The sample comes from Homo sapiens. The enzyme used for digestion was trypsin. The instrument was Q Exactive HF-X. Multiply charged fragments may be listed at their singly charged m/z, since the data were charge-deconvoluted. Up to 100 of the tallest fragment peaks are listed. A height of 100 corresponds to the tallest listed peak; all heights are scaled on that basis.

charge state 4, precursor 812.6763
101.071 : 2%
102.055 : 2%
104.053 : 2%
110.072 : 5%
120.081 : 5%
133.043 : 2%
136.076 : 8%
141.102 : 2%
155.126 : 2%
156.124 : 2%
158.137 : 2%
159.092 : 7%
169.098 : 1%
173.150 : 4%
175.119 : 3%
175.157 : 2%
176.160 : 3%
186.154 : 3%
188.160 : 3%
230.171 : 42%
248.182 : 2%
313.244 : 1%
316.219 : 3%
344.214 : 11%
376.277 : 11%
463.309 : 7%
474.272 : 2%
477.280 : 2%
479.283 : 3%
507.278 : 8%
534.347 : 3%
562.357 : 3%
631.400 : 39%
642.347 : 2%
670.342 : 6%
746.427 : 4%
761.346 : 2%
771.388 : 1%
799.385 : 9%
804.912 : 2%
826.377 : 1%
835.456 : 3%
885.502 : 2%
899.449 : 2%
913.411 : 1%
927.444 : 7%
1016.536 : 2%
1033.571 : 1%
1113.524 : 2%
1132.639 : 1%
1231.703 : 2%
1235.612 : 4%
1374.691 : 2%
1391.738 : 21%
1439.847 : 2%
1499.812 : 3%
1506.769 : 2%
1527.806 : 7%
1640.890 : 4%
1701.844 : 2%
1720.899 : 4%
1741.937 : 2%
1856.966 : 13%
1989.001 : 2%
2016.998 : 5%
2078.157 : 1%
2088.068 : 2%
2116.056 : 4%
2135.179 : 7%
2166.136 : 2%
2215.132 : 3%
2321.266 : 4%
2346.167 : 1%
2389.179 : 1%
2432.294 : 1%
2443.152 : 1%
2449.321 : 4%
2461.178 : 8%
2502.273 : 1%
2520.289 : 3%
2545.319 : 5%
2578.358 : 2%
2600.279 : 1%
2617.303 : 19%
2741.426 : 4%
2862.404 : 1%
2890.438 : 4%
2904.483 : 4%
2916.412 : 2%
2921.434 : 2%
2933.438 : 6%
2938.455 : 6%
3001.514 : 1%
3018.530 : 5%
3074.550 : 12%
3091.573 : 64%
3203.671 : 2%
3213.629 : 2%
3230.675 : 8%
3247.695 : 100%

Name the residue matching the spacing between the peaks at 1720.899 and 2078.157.
Gap: 357.258 | Match: lysine (K) with a TMT 6/10/11-plex tag | Residue mass: 357.258

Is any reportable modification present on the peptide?
Yes. Reportable: a TMT 6/10/11-plex tag on the N-terminus, a TMT 6/10/11-plex tag on K8, carbamidomethylation on C12 and a TMT 6/10/11-plex tag on K21.

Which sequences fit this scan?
{"[TMT6plex]-NYYEQWGK[TMT6plex]LTDC[Carbamidomethyl]VVMRDPASK[TMT6plex]": "very strong"}

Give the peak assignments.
{"3247.695": "prec", "230.171": "cleaved tag", "631.400": "y4", "1391.738": "y10", "2617.303": "b17", "1856.966": "b11", "376.277": "y1", "344.214": "b1", "799.385": "b4", "507.278": "b2", "136.076": "imm. Y", "927.444": "b5", "159.092": "imm. W", "1527.806": "b8", "463.309": "y2", "2135.179": "y15", "670.342": "b3", "2016.998": "b12", "2321.266": "y16", "1720.899": "y13", "746.427": "y5", "1640.890": "b9", "2116.056": "b13", "2904.483": "y20", "2741.426": "y19", "2449.321": "y17", "534.347": "y3", "479.283": "a2", "316.219": "a1", "1499.812": "a8", "2215.132": "b14", "101.071": "imm. Q", "2578.358": "y18", "1113.524": "b6", "885.502": "y6-NH3", "2088.068": "a13", "102.055": "imm. E", "1506.769": "y11", "133.043": "imm. C(cam)", "1989.001": "a12", "1016.536": "y7-NH3", "1741.937": "b10", "642.347": "a3", "104.053": "imm. M", "899.449": "a5", "141.102": "internal-PA-CO", "1231.703": "y9", "2502.273": "b16", "169.098": "internal-PA", "771.388": "a4", "2346.167": "b15", "1033.571": "y7", "2078.157": "y14", "2600.279": "b17-NH3", "2432.294": "y17-NH3", "1132.639": "y8"}